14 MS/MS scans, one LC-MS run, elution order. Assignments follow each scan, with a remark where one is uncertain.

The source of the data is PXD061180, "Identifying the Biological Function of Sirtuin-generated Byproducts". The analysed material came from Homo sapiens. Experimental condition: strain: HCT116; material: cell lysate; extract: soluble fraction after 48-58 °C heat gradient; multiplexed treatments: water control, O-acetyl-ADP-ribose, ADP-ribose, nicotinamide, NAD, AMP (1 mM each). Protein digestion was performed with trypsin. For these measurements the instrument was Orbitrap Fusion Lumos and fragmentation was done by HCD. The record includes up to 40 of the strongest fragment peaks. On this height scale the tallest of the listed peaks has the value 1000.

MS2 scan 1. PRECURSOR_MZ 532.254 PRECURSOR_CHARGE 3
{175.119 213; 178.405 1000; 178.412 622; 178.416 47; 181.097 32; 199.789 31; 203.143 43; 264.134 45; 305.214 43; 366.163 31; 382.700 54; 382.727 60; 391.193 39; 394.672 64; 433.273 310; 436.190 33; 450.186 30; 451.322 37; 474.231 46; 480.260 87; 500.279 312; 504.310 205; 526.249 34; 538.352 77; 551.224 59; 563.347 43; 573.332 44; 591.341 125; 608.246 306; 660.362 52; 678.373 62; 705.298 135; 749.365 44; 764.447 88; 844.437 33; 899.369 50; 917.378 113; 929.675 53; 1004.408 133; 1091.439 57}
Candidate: [TMTpro]-QASSET[Dehydrated]PGC[Carbamidomethyl]TDR
Est. probability: 80%
Not ruled out: [TMTpro]-QASSE[Dehydrated]TPGC[Carbamidomethyl]TDR (confidence 5%)
Same sequence; the site is what is uncertain.
Observed mass: 1593.740 Da
Assigned peaks, assuming the first: 175.12 (y1) | 181.10 (internal T[Dehydrated]P) | 305.21 (tag ion) | 391.19 (y3) | 394.67 (y7++) | 433.27 (b1) | 450.19 (y8-H2O++) | 504.31 (b2) | 526.25 (precursor-H2O+++) | 551.22 (y4) | 563.35 (a3) | 573.33 (b3-H2O) | 591.34 (b3) | 608.25 (y5) | 660.36 (b4-H2O) | 678.37 (b4) | 705.30 (y6) | 899.37 (y8-H2O) | 917.38 (y8) | 1004.41 (y9) | 1091.44 (y10)

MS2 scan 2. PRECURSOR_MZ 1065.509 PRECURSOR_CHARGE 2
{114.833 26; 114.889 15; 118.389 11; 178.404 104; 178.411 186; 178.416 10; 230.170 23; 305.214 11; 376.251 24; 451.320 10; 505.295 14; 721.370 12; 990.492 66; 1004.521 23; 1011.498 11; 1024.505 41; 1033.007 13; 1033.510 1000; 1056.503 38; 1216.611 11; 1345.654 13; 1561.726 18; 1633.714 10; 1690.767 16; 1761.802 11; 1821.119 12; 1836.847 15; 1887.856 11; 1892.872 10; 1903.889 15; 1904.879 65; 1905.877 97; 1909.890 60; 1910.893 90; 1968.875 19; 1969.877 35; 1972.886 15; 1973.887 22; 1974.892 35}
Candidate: [TMTpro]-AESEEM[Oxidation]ETSQAGSK[TMTpro] with a sodium ion in place of a proton (+21.982 Da); the site is not settled
Est. probability: 40%
Not ruled out: something unlisted (confidence 60%)
Observed mass: 2129.003 Da
Assigned peaks: 305.21 (tag ion) | 376.25 (b1) | 451.32 (y1) | 505.30 (b2) | 721.37 (b4) | 1033.51 (precursor-CH4SO++) | 1056.50 (precursor-H2O++) | 1216.61 (y9-CH4SO) | 1345.65 (y10-CH4SO) | 1561.73 (y12-CH4SO) | 1690.77 (y13-CH4SO)

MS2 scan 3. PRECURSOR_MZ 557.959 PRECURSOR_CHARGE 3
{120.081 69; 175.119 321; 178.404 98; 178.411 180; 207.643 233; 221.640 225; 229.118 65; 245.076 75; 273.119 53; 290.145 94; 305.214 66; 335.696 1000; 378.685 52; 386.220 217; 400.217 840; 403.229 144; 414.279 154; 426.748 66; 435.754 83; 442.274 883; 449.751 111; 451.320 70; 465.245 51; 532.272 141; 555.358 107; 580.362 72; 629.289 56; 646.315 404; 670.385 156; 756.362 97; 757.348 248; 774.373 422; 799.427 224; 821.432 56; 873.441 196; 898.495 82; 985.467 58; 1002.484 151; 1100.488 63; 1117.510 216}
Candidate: [TMTpro]-HIDEVQNEIDR
Est. probability: 99%
Observed mass: 1670.855 Da | Termini: one end was not made by the enzyme
Assigned peaks: 175.12 (y1) | 221.64 (b1++) | 229.12 (internal ID) | 245.08 (internal DE) | 273.12 (y2-NH3) | 290.15 (y2) | 305.21 (tag ion) | 335.70 (b3++) | 378.69 (y6-H2O++) | 400.22 (b4++) | 403.23 (y3) | 414.28 (a1) | 442.27 (b1) | 449.75 (b5++) | 532.27 (y4) | 555.36 (b2) | 629.29 (y5-NH3) | 646.32 (y5) | 670.39 (b3) | 756.36 (y6-H2O) | 757.35 (y6-NH3) | 774.37 (y6) | 799.43 (b4) | 873.44 (y7) | 898.50 (b5) | 985.47 (y8-NH3) | 1002.48 (y8) | 1100.49 (y9-NH3) | 1117.51 (y9)

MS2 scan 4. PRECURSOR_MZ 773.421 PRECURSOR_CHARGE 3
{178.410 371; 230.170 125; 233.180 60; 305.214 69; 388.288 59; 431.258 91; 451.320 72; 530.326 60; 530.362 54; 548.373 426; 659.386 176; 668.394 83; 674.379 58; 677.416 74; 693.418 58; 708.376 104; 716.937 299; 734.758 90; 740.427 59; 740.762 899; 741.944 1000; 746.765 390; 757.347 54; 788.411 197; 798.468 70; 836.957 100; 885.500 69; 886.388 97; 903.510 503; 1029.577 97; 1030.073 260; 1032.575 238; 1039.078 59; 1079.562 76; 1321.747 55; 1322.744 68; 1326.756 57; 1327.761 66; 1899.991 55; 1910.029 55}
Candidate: [TMTpro]-GS[Phospho]VEEPK[TMTpro]PEEPK[TMTpro]
Est. probability: 95%
Observed mass: 2317.241 Da
Assigned peaks: 305.21 (tag ion) | 431.26 (b2-H3PO4) | 451.32 (y1) | 530.33 (b3-H3PO4) | 530.36 (y2-H2O) | 548.37 (y2) | 659.39 (b7-H3PO4++) | 677.42 (y3) | 708.38 (b7++) | 716.94 (y7++) | 740.76 (precursor-H3PO4+++) | 757.35 (b4) | 788.41 (b5-H3PO4) | 836.96 (b10-H3PO4++) | 885.50 (y5-H2O) | 886.39 (b5) | 903.51 (y5)

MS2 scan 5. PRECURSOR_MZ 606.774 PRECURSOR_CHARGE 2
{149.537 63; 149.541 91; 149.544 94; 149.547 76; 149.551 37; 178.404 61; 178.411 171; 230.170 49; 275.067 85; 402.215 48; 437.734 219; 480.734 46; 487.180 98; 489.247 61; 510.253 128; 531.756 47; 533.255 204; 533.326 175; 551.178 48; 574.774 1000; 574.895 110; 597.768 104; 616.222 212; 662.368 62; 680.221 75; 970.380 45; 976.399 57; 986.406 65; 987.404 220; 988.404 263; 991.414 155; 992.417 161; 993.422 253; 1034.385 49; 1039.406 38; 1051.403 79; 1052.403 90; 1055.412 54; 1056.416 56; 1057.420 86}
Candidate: unknown
Observed mass: 1211.533 Da

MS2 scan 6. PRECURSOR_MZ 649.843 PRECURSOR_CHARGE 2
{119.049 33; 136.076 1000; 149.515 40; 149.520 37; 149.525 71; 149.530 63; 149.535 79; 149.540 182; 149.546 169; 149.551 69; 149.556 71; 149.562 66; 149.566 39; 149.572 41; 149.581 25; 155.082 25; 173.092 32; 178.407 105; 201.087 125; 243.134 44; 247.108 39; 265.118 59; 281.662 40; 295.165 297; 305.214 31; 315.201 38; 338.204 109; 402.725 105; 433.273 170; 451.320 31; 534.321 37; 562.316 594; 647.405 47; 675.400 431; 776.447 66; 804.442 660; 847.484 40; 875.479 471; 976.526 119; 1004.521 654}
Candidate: [TMTpro]-QELEAEYL
Est. probability: 99%
Observed mass: 1297.671 Da | Termini: one end was not made by the enzyme
Assigned peaks: 136.08 (imm Y) | 173.09 (internal EA-CO) | 201.09 (internal EA) | 243.13 (internal EL) | 295.17 (y2) | 305.21 (tag ion) | 433.27 (b1) | 534.32 (a2) | 562.32 (b2) | 647.41 (a3) | 675.40 (b3) | 776.45 (a4) | 804.44 (b4) | 847.48 (a5) | 875.48 (b5) | 976.53 (a6) | 1004.52 (b6)

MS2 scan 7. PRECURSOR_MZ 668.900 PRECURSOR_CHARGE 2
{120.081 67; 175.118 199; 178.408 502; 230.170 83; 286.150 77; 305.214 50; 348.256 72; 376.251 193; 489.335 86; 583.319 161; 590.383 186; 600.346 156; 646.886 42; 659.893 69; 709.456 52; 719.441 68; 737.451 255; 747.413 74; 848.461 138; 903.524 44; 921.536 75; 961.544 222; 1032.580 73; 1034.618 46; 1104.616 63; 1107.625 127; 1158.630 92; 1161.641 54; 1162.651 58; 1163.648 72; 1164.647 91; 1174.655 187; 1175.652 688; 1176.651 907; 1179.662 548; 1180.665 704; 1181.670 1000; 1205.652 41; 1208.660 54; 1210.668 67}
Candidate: [TMTpro]-ALTFPSLQR
Est. probability: 99%
Observed mass: 1335.785 Da | Termini: one end was not made by the enzyme
Assigned peaks: 120.08 (imm F) | 175.12 (y1) | 286.15 (y2-NH3) | 305.21 (tag ion) | 348.26 (a1) | 376.25 (b1) | 489.34 (b2) | 583.32 (y5-NH3) | 590.38 (b3) | 600.35 (y5) | 659.89 (precursor-H2O++) | 709.46 (a4) | 719.44 (b4-H2O) | 737.45 (b4) | 747.41 (y6) | 848.46 (y7) | 903.52 (b6-H2O) | 921.54 (b6) | 961.54 (y8) | 1034.62 (b7)

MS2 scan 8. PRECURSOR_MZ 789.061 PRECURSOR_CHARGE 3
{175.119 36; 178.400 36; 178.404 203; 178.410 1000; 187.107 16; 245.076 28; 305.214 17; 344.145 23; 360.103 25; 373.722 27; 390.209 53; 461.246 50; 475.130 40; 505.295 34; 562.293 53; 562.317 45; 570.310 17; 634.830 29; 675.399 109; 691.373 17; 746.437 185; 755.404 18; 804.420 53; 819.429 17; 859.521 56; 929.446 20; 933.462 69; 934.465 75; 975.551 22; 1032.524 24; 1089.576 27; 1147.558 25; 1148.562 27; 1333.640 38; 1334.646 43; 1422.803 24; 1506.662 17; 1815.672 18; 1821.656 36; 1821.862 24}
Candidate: [TMTpro]-AEGLALDDEDVEELTASQR
Est. probability: 99%
Observed mass: 2364.161 Da | Termini: one end was not made by the enzyme
Assigned peaks: 175.12 (y1) | 305.21 (tag ion) | 344.15 (internal LDD) | 360.10 (internal DDE) | 390.21 (y3) | 461.25 (y4) | 475.13 (internal DDED) | 505.30 (b2) | 562.29 (y5) | 562.32 (b3) | 675.40 (b4) | 746.44 (b5) | 804.42 (y7) | 859.52 (b6) | 933.46 (y8) | 934.47 (y8 isotope) | 1032.52 (y9) | 1089.58 (b8) | 1147.56 (y10) | 1148.56 (y10 isotope) | 1333.64 (b10) | 1334.65 (b10 isotope) | 1506.66 (y13)

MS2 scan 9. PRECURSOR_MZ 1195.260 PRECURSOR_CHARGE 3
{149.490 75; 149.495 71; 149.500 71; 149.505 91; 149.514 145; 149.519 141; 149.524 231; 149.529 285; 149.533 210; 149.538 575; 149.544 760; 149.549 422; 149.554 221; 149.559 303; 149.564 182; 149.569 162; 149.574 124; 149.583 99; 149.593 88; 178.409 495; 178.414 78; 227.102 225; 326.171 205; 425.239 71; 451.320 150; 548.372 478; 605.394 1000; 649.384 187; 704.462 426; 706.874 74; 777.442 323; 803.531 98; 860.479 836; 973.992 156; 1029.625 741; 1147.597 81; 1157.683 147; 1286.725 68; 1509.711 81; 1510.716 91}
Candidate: [TMTpro]-TGSVQT[Phospho]PPDLESSEEVDAAEGAPEVVGPK[TMTpro]
Est. probability: 90%
Observed mass: 3582.758 Da
Assigned peaks: 227.10 (internal PE) | 326.17 (internal PDL) | 425.24 (internal PEVV) | 451.32 (y1) | 548.37 (y2) | 605.39 (y3) | 649.38 (b4) | 704.46 (y4) | 777.44 (b5) | 803.53 (y5) | 860.48 (b6-H3PO4) | 1029.63 (y7) | 1157.68 (y9) | 1286.73 (y10) | 1509.71 (b11) | 1510.72 (b11 isotope)

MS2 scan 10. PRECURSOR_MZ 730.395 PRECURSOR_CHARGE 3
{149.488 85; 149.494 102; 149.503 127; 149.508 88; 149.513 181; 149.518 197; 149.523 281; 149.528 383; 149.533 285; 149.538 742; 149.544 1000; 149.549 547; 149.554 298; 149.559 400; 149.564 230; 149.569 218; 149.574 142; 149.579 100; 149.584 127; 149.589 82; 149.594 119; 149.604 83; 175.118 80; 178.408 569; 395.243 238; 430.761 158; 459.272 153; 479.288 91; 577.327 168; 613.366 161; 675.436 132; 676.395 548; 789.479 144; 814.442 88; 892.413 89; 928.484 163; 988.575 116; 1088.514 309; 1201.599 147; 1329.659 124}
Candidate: [TMTpro]-SAGGVLAGALC[Carbamidomethyl]NSNPELVR
Est. probability: 99%
Observed mass: 2188.163 Da | Termini: one end was not made by the enzyme
Assigned peaks: 175.12 (y1) | 577.33 (b4) | 613.37 (y5) | 676.40 (b5) | 789.48 (b6) | 814.44 (y7) | 928.48 (y8) | 988.58 (b9) | 1088.51 (y9) | 1201.60 (y10) | 1329.66 (y12)

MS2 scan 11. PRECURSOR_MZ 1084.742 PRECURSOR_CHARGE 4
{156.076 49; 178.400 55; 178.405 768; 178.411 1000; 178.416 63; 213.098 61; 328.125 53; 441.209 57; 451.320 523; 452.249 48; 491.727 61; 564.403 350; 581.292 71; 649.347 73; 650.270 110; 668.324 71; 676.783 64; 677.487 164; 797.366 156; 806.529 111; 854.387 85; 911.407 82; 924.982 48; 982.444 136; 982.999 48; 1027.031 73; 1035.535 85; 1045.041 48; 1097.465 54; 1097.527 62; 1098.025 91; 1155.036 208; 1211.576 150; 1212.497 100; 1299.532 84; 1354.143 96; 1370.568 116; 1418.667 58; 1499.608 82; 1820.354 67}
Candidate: [TMTpro]-M[Oxidation]ESEGGADDSAEEGDLLDDDDNEDRGDDQLELIK[TMTpro] selected as M+1
Est. probability: 99%
Observed mass: 4334.939 Da (M+1 peak)
Assigned peaks: 451.32 (y1) | 452.25 (b1) | 564.40 (y2) | 581.29 (b2) | 668.32 (b3) | 677.49 (y3) | 797.37 (b4) | 806.53 (y4) | 854.39 (b5) | 911.41 (b6) | 924.98 (y13++) | 982.44 (b7) | 1097.47 (b8) | 1097.53 (y16++) | 1098.03 (y16++ isotope) | 1155.04 (y17++) | 1211.58 (y18++) | 1212.50 (b9) | 1299.53 (b10) | 1354.14 (y21++) | 1370.57 (b11) | 1418.67 (y22++) | 1499.61 (b12)

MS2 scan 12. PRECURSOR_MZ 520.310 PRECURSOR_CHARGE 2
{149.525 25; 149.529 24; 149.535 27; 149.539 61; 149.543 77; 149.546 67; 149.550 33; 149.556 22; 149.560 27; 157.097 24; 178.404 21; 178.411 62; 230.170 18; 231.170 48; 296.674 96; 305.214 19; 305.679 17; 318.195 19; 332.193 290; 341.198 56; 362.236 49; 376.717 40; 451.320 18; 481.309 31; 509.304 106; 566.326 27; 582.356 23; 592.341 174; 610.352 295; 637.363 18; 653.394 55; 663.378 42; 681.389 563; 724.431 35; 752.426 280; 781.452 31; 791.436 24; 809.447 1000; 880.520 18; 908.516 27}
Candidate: [TMTpro]-GFTAAGVL
Est. probability: 99%
Observed mass: 1038.605 Da | Termini: one end was not made by the enzyme
Assigned peaks: 157.10 (internal GV) | 231.17 (y2) | 305.21 (tag ion) | 362.24 (b1) | 481.31 (a2) | 509.30 (b2) | 582.36 (a3) | 592.34 (b3-H2O) | 610.35 (b3) | 653.39 (a4) | 663.38 (b4-H2O) | 681.39 (b4) | 724.43 (a5) | 752.43 (b5) | 781.45 (a6) | 791.44 (b6-H2O) | 809.45 (b6) | 880.52 (a7) | 908.52 (b7)

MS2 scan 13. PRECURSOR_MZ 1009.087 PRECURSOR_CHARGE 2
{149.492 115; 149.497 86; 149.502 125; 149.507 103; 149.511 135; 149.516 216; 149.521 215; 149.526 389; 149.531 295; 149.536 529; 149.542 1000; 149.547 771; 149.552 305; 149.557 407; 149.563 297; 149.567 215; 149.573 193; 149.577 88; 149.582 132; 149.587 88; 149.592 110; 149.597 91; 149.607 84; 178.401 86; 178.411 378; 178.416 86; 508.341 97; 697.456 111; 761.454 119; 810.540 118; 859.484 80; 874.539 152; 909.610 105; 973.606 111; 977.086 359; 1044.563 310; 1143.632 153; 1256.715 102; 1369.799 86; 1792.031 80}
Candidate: [TMTpro]-PM[Oxidation]VLLVGQYSTGK[TMTpro]
Est. probability: 90%
Observed mass: 2016.159 Da
Assigned peaks: 508.34 (y2) | 697.46 (b4-CH4SO) | 761.45 (b4) | 810.54 (b5-CH4SO) | 859.48 (y5) | 874.54 (b5) | 909.61 (b6-CH4SO) | 973.61 (b6) | 977.09 (precursor-CH4SO++) | 1044.56 (y7) | 1143.63 (y8) | 1256.72 (y9) | 1369.80 (y10)

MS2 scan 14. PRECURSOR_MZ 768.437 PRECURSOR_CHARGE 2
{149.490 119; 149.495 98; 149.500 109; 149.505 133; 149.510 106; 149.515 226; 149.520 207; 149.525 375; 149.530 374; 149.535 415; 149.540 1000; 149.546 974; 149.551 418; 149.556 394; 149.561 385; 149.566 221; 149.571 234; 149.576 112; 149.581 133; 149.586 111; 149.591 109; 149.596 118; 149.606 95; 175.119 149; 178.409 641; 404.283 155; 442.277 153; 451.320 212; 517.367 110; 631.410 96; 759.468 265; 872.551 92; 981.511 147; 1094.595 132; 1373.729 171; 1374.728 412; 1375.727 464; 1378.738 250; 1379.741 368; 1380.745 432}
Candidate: [TMTpro]-TNQWFIPAVR
Est. probability: 60%
Not ruled out: something unlisted (confidence 40%)
Observed mass: 1534.859 Da
Assigned peaks: 175.12 (y1) | 442.28 (y4) | 981.51 (b5) | 1094.60 (b6)